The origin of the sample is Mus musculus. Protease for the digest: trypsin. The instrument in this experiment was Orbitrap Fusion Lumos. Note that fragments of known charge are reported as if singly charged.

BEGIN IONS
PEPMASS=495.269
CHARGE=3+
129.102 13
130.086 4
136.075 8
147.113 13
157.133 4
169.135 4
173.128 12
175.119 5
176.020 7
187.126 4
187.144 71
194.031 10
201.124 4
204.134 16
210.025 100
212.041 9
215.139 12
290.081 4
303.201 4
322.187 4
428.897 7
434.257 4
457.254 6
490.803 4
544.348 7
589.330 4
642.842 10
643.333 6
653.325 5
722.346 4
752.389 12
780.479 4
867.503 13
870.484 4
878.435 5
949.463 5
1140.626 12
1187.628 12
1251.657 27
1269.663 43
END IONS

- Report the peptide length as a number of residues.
  It has 14 residues.

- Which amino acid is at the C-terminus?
  The residue is lysine (K).

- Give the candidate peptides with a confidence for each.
  #1 TIEC(cam)ISHVGLAVGK [99%]

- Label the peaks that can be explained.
  187.14 is a2+ | 1269.66 is y12+ | 1251.66 is y12-H2O+ | 204.13 is y2+ | 129.10 is y1-H2O+ | 147.11 is y1+ | 867.50 is y9+ | 1140.63 is y11+ | 215.14 is b2+ | 173.13 is internal-IS-CO | 544.35 is y6+ | 434.26 is y9++ | 130.09 is y1-NH3+ | 290.08 is internal-EC(cam) | 201.12 is internal-IS | 490.80 is y10++ | 303.20 is y3+ | 780.48 is y8+

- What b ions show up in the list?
  b2.

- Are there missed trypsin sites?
  None were missed.

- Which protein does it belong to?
  Ran-binding protein 6 (Ranbp6, Q8BIV3), residues 565 to 578.